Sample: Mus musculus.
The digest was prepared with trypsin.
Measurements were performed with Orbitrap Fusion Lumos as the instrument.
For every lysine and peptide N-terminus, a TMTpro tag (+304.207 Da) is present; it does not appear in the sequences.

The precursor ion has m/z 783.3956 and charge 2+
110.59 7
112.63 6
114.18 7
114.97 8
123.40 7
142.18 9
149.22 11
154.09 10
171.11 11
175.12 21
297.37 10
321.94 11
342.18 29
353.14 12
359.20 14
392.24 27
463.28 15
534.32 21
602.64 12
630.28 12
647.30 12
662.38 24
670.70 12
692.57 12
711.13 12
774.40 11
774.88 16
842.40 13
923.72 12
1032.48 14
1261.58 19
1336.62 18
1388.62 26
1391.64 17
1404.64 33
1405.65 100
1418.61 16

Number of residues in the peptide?
Residues: 12.

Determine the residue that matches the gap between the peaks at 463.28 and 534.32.
The separation is 71.04, consistent with alanine (A) at residue mass 71.04.

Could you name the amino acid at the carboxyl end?
The residue is arginine (R).

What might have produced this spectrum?
SAAQQENSSPSR (very strong, 99%)

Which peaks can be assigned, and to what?
  175.12 y1
  342.18 y3-NH3
  359.20 y3
  392.24 b1
  463.28 b2
  534.32 b3
  630.28 y6-NH3
  647.30 y6
  662.38 b4
  774.88 precursor-NH3(2+)

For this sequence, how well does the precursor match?
Since the calculated m/z is 783.3956, the error works out to 0.0 ppm.

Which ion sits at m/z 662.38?
At m/z 662.38 the ion is b4, which denotes the first 4 residues (SAAQ), charge 1+.

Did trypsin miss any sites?
Count: 0.